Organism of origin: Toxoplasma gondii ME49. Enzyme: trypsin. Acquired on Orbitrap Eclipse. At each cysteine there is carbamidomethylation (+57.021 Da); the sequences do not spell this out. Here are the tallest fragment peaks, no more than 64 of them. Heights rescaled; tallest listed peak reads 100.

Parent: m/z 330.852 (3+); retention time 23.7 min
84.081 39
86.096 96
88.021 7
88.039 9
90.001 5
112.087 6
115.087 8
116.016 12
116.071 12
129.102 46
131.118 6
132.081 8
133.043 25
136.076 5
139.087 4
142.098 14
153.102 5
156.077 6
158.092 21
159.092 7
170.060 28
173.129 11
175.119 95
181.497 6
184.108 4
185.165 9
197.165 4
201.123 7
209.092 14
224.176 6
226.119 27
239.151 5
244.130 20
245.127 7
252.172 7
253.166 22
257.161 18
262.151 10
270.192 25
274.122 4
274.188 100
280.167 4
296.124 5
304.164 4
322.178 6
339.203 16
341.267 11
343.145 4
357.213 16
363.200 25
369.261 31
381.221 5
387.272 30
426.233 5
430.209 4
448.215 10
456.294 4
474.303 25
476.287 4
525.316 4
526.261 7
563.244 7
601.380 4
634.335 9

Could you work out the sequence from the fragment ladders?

The precursor at m/z 330.852, charge 3+, has a neutral mass of 989.534 Da.

For the y series, read from the C-terminus and start from water plus a proton (19.018):
y1 175.119: +156.101 = R
y2 274.188: +99.069 = V
y3 387.272: +113.084 = L/I
y4 474.303: +87.031 = S
y5 634.335: +160.032 = C(+57.02)
Beyond the last y ion, up to the whole peptide (MH+): 356.21 = an unread stretch

From the N-terminus, the b series, with one proton (1.007) as its origin:
b2 244.130: +243.123 = perhaps D + K, or R + S (order unknown)
b3 357.213: +113.083 = L/I

Sequence with mass gaps: {243.123}LCSLVR. L is written for L/I.

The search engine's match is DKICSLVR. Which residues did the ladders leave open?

DK weighs 243.122, for the gap of 243.123.
The whole peptide comes to 989.533 Da, against 989.534 measured.

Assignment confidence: 99%
Annotated peaks:
274.188: y2
86.096: L/I immonium
175.119: y1
84.081: K-NH3 immonium
369.261: y3-H2O
387.272: y3
226.119: b2-H2O
474.303: y4
133.043: C(cam) immonium
158.092: y1-NH3
244.130: b2
257.161: y2-NH3
339.203: b3-H2O
357.213: b3
173.129: int. SL-CO
88.039: a1
634.335: y5
201.123: int. SL
112.087: R-NH3 immonium
456.294: y4-H2O
274.122: int. IC